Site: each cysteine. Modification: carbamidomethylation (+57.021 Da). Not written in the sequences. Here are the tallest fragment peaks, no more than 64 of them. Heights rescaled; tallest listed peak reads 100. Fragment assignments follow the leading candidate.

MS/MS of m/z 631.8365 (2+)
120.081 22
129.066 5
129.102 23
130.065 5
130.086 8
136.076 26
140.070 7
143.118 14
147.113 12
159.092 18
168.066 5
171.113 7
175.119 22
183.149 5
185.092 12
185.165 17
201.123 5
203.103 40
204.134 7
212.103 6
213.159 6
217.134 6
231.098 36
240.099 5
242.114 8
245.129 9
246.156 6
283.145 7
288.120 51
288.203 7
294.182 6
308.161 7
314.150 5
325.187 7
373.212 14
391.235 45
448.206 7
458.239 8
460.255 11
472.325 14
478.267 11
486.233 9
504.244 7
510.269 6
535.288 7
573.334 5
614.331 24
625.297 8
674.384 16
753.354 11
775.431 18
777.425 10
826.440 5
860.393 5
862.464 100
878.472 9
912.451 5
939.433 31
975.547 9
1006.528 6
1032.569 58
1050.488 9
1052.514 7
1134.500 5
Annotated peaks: 143.12 -> internal GI-CO, 171.11 -> internal GI, 175.12 -> y1, 201.12 -> internal IS, 203.10 -> a2, 231.10 -> b2, 246.16 -> y2, 288.12 -> b3, 472.33 -> y4, 674.38 -> y6, 775.43 -> y7, 862.46 -> y8, 975.55 -> y9, 1032.57 -> y10
Top hit: TEGISTSDLIAR
Probability: 95%
Monoisotopic mass: 1261.6514 Da; Precursor error: +5.6 ppm; Matched intensity: 43%; Bond coverage: 8 of 11

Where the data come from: Experimental condition: organism: Dichocoenia stokesii; material: coral nubbin (tissue with skeleton). Protein digestion was performed with trypsin. The instrument was Orbitrap Fusion Lumos.